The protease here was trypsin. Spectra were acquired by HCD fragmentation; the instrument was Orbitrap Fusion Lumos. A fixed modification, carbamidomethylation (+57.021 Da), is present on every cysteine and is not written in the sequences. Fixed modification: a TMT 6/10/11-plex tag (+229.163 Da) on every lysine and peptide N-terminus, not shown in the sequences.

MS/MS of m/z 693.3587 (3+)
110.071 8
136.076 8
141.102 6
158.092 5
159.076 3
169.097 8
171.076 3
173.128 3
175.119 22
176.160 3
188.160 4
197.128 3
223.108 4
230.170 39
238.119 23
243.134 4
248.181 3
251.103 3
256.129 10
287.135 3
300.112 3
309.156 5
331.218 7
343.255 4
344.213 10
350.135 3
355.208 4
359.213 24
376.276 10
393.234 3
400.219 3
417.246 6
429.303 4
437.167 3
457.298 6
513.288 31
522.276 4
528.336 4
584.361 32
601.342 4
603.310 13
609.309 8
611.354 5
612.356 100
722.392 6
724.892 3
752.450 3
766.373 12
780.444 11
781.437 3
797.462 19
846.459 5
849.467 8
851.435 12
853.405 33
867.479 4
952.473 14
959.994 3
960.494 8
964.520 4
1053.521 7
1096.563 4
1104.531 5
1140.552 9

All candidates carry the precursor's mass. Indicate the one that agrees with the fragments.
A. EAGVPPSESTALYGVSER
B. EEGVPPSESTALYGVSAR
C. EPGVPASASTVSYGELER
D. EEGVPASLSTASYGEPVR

Answer C: EPGVPASASTVSYGELER.

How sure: high, 99%
Fragment annotation: 612.356 is b4+ | 230.170 is whole tag | 853.405 is y7+ | 584.361 is a4+ | 513.288 is b3+ | 359.213 is b1+ | 238.119 is internal PAS-H2O | 175.119 is y1+ | 952.473 is y8+ | 603.310 is y5+ | 766.373 is y6+ | 780.444 is b6+ | 256.129 is internal PAS | 1140.552 is y10+ | 169.097 is internal PA | 136.076 is Y immonium | 849.467 is b7-H2O+ | 331.218 is a1+ | 1053.521 is y9+ | 417.246 is y3+ | 141.102 is internal PA-CO | 158.092 is y1-NH3+ | 867.479 is b7+ | 223.108 is internal SY-CO | 243.134 is internal EL | 400.219 is y3-NH3+ | 251.103 is internal SY | 350.135 is internal YGE | 752.450 is a6+ | 159.076 is internal AS | 437.167 is internal SYGE | 197.128 is internal VP | 287.135 is y2-NH3+
Probable second peptide in the scan: YESLELCRPVLQQGR, 3+, precursor 693.04. Ions: 522.276 is b2+ | 601.342 is y5+ | 609.309 is b3+ | 722.392 is b4+ | 797.462 is y7+ | 851.435 is b5+ | 964.520 is b6+